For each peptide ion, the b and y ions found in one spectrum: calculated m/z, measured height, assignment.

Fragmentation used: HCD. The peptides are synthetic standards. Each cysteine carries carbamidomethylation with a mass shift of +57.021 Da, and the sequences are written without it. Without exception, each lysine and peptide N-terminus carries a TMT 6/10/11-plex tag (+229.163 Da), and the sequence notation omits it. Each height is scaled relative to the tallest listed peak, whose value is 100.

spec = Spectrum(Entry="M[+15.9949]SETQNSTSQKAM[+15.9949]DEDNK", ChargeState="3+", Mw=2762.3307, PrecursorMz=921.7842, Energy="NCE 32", productMz=np.array([490.319, 734.388, 848.932, 849.415, 884.451, 1015.482, 1137.517, 1194.073]), int=np.array([100, 50, 17, 33, 17, 33, 33, 17]), label=["y2", "y4", "b11++", "y5", "b12++", "b14++", "b16++", "y17++"])

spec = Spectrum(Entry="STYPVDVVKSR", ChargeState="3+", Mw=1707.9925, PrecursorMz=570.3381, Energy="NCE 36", productMz=np.array([175.119, 262.151, 317.202, 359.742, 409.276, 418.250, 466.790, 564.851, 581.313, 619.409, 646.382, 678.366, 696.906, 718.477, 724.432, 767.948, 777.434, 817.546, 892.461, 932.573, 991.530, 1031.641, 1090.598, 1128.694, 1291.757]), int=np.array([19, 2, 7, 3, 79, 16, 3, 25, 56, 6, 9, 2, 9, 7, 8, 15, 100, 7, 48, 12, 4, 5, 2, 26, 3]), label=["y1", "y2", "b1", "y4++", "y5++", "b2", "y6++", "y8++", "b3", "y3", "y9++", "b4", "y10++", "y4", "b9++", "b10++", "b5", "y5", "b6", "y6", "b7", "y7", "b8", "y8", "y9"])

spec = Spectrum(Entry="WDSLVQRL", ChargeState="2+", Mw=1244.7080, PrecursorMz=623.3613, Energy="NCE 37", productMz=np.array([132.102, 288.203, 415.740, 416.250, 515.330, 531.276, 557.814, 618.308, 628.414, 715.446, 731.393, 830.461, 958.520]), int=np.array([8, 11, 5, 28, 8, 84, 38, 46, 7, 93, 100, 97, 20]), label=["y1", "y2", "y7++", "b1", "y4", "b2", "b7++", "b3", "y5", "y6", "b4", "b5", "b6"])

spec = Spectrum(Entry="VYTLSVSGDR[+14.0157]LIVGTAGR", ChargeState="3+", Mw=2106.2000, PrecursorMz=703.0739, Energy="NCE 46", productMz=np.array([175.119, 232.140, 303.178, 329.239, 404.225, 461.247, 478.804, 492.302, 536.317, 560.315, 564.828, 593.350, 608.344, 661.369, 673.399, 701.394, 706.434, 717.911, 757.936, 774.453, 786.483, 793.466, 852.498, 889.992, 892.534, 979.566, 1151.615]), int=np.array([95, 16, 21, 100, 11, 53, 35, 60, 2, 57, 3, 79, 3, 9, 41, 3, 34, 3, 5, 6, 35, 41, 3, 5, 6, 5, 8]), label=["y1", "y2", "y3", "b1", "y4", "y5", "y9++", "b2", "y10++", "y6", "y11++", "b3", "y12++", "b10++", "y7", "y14++", "b4", "b11++", "y15++", "b12++", "y8", "b5", "b14++", "y17++", "b6", "b7", "b9"])

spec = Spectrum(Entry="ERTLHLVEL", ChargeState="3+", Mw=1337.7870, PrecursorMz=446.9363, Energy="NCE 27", productMz=np.array([132.102, 261.145, 365.226, 433.756, 490.298, 490.798, 539.832, 604.353, 866.505]), int=np.array([17, 4, 1, 62, 100, 41, 78, 64, 1]), label=["y1", "y2", "b4++", "b5++", "b6++", "y8++", "b7++", "b8++", "b5"])

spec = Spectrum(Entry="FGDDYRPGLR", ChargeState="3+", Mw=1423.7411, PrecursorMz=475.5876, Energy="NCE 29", productMz=np.array([175.119, 221.642, 381.224, 438.738, 442.277, 492.243, 549.287, 625.822, 664.314]), int=np.array([3, 1, 100, 7, 9, 3, 6, 3, 40]), label=["y1", "y4++", "y6++", "y7++", "y4", "b6++", "b3", "b9++", "b4"])

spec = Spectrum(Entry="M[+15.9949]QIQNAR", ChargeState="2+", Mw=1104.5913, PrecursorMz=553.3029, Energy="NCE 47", productMz=np.array([175.119, 246.156, 360.199, 377.206, 488.258, 505.264, 601.342, 729.400]), int=np.array([100, 15, 7, 8, 26, 12, 16, 36]), label=["y1", "y2", "y3", "b1", "y4", "b2", "y5", "y6"])

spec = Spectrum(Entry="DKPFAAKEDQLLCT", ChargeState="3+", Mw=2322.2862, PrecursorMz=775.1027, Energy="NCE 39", productMz=np.array([120.066, 280.096, 345.197, 351.731, 393.180, 400.258, 473.792, 509.310, 544.829, 702.455, 723.458, 787.979, 845.493, 909.522, 946.576, 966.064, 990.055, 1017.613, 1022.606, 1088.651, 1377.724]), int=np.array([12, 69, 87, 37, 3, 6, 25, 22, 9, 22, 16, 9, 100, 56, 6, 16, 3, 6, 3, 9, 3]), label=["y1", "y2", "b1", "b2++", "y3", "b3++", "b4++", "b5++", "b6++", "b2", "b7++", "b8++", "b9++", "b10++", "b4", "b11++", "y13++", "b5", "b12++", "b6", "y10"])

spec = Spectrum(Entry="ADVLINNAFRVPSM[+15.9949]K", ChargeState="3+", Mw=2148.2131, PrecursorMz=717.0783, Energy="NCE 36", productMz=np.array([301.207, 354.202, 376.276, 416.234, 515.303, 628.387, 672.385, 707.396, 721.919, 741.471, 855.514]), int=np.array([25, 12, 31, 100, 31, 50, 44, 19, 6, 25, 12]), label=["b1", "y4++", "y1", "b2", "b3", "b4", "b10++", "y4", "b11++", "b5", "b6"])

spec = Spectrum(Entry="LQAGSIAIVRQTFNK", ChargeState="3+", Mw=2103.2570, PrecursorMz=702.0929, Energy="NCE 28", productMz=np.array([343.254, 376.276, 471.313, 490.319, 511.801, 542.350, 561.335, 599.371, 619.893, 637.387, 653.396, 709.938, 738.435, 753.454, 781.964, 799.488, 807.980, 817.483, 865.002, 866.493, 870.525, 881.512, 983.609, 1082.677]), int=np.array([49, 41, 22, 16, 3, 14, 5, 5, 22, 16, 5, 5, 16, 5, 24, 14, 5, 30, 11, 22, 35, 100, 16, 8]), label=["b1", "y1", "b2", "y2", "y6++", "b3", "y7++", "b4", "b10++", "y3", "y9++", "y10++", "y4", "y11++", "y12++", "b6", "b13++", "y13++", "b14++", "y5", "b7", "y14++", "b8", "b9"])

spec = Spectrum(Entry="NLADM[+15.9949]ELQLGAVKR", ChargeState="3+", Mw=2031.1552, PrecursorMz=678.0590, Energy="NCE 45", productMz=np.array([175.119, 266.692, 344.213, 351.745, 380.256, 436.798, 457.297, 500.827, 528.334, 532.377, 557.369, 621.890, 631.445, 643.361, 702.482, 759.504, 790.397, 872.588, 919.439, 1000.646, 1032.523, 1113.731, 1242.773]), int=np.array([41, 1, 71, 3, 5, 6, 46, 6, 49, 5, 13, 8, 4, 100, 5, 32, 7, 24, 9, 16, 2, 11, 4]), label=["y1", "y2++", "b1", "y4++", "y5++", "y6++", "b2", "y7++", "b3", "y2", "y8++", "y9++", "y3", "b4", "y4", "y5", "b5", "y6", "b6", "y7", "b7", "y8", "y9"])

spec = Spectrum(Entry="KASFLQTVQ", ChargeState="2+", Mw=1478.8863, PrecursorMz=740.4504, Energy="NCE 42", productMz=np.array([147.076, 246.145, 446.786, 503.328, 567.358, 587.428, 617.882, 658.465, 745.497, 892.566, 1005.650, 1133.708, 1234.756]), int=np.array([54, 14, 100, 82, 100, 26, 10, 13, 19, 30, 20, 9, 1]), label=["y1", "y2", "b4++", "b5++", "b6++", "b1", "b7++", "b2", "b3", "b4", "b5", "b6", "b7"])

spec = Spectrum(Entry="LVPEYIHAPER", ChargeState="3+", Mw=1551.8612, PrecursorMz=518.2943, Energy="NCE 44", productMz=np.array([175.119, 304.162, 305.159, 343.254, 401.214, 442.323, 472.251, 539.375, 609.310, 668.418, 722.394, 831.481, 885.458, 944.565, 1111.553]), int=np.array([38, 2, 16, 56, 37, 100, 46, 2, 35, 53, 6, 15, 3, 3, 2]), label=["y1", "y2", "y5++", "b1", "y3", "b2", "y4", "b3", "y5", "b4", "y6", "b5", "y7", "b6", "y9"])

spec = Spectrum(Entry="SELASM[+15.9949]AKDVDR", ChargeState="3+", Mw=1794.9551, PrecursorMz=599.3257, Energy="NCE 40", productMz=np.array([175.119, 290.146, 317.202, 389.214, 431.253, 446.245, 466.772, 504.241, 559.329, 630.366, 704.381, 717.398, 811.429, 861.499, 932.536]), int=np.array([100, 4, 12, 57, 3, 43, 12, 6, 31, 28, 4, 15, 3, 1, 4]), label=["y1", "y2", "b1", "y3", "y5++", "b2", "y6++", "y4", "b3", "b4", "b9++", "b5", "b11++", "y5", "y6"])